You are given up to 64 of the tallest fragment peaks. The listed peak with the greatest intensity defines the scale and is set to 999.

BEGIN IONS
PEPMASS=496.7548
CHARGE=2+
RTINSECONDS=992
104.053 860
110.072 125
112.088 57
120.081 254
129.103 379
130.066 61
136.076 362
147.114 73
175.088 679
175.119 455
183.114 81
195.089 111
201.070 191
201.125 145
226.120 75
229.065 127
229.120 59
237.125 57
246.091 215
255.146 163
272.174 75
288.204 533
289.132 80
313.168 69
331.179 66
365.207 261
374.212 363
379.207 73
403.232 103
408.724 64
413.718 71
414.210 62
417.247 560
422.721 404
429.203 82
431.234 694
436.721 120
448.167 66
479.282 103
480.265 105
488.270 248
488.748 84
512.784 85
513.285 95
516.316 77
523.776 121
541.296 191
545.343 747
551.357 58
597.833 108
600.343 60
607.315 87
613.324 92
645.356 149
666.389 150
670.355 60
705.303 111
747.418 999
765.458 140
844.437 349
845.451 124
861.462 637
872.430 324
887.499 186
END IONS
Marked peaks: imm M at 104.05, imm R-17 at 112.09, y1 at 175.12, b2-17 at 229.07, b2 at 246.09, y2 at 288.20, internal W[+15.9949]K at 331.18, y5-18^2 at 365.21, y5^2 at 374.21, y3 at 417.25, y6-17^2 at 422.72, y6^2 at 431.23, b3 at 448.17, y4 at 545.34, b5 at 705.30, y5 at 747.42, y6-17 at 844.44, y6 at 861.46
Candidates, best first: {"MNW[+15.9949]KELR": "90%"}
Mods: oxidation on W3 | Chemical formula: C43H69N13O12S | Calculated mass: 991.4909 Da | Error: +4.1 ppm | Backbone bonds with an ion: 6 of 6 | Measured neutral mass: 991.495 Da

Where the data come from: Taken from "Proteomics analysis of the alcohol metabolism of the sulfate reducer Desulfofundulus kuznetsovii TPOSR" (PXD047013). Biological source: Desulfofundulus sp. TPOSR. The sample: strain: TPOSR (DSM 110707); genome: GCF_011393055.1; material: cells; treatment: lactate (20 mM) as electron donor; time: mid-exponential phase. Cleaved with trypsin. Acquisition details: instrument Orbitrap Exploris 480, fragmentation HCD.